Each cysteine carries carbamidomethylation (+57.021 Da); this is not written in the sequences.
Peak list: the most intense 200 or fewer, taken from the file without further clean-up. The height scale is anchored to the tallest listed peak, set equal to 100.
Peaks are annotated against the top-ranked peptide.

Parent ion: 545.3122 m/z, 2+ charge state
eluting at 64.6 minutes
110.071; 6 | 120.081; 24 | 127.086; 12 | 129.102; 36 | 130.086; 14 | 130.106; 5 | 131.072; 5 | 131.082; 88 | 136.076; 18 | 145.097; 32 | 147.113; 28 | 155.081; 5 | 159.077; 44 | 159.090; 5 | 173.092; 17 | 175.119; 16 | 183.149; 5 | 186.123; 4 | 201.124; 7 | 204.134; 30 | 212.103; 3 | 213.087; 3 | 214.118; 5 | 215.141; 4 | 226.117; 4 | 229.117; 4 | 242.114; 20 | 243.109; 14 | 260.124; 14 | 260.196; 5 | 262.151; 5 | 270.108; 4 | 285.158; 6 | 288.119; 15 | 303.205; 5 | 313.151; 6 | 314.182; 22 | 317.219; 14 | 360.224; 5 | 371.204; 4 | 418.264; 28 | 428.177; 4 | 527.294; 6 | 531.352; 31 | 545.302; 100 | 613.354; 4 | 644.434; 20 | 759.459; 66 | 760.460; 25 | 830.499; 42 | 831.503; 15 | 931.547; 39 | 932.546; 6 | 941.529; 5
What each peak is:
  147.113 y1 +K
  260.196 y2 +L
  317.219 y3 +G
  418.264 y4 +T
  531.352 y5 +L
  644.434 y6 +I
  759.459 y7 +D
  830.499 y8 +A
  931.547 y9 +T
  159.077 b2 +SA
  260.124 b3 +T
  129.102 y1-H2O
  130.086 y1-NH3
  242.114 b3-H2O
  313.151 b4-H2O
  428.177 b5-H2O
  131.082 a2
  145.097 int. AT-CO
  155.081 int. AT-H2O
  173.092 int. AT
  201.124 int. DI-CO
  215.141 int. LT
  229.117 int. DI
  270.108 int. TAD-H2O
  288.119 int. TAD
  130.106 y1-H2O isotope
  760.460 y7 isotope
  831.503 y8 isotope
  932.546 y9 isotope
Interpretation: SATADILTGLK 0.99
Modifications: none | Elemental formula: C47H84N12O17 | Theoretical neutral mass: 1088.6077 Da | Mass error: +1.9 ppm | Matched intensity: 67% | Bonds covered: 9 of 10 | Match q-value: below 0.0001 | Measured neutral mass: 1088.610 Da

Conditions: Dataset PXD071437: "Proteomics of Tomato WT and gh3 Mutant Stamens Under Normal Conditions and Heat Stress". The sample was sourced from Solanum lycopersicum. The peptides come from proteins digested with trypsin. Run on Q Exactive.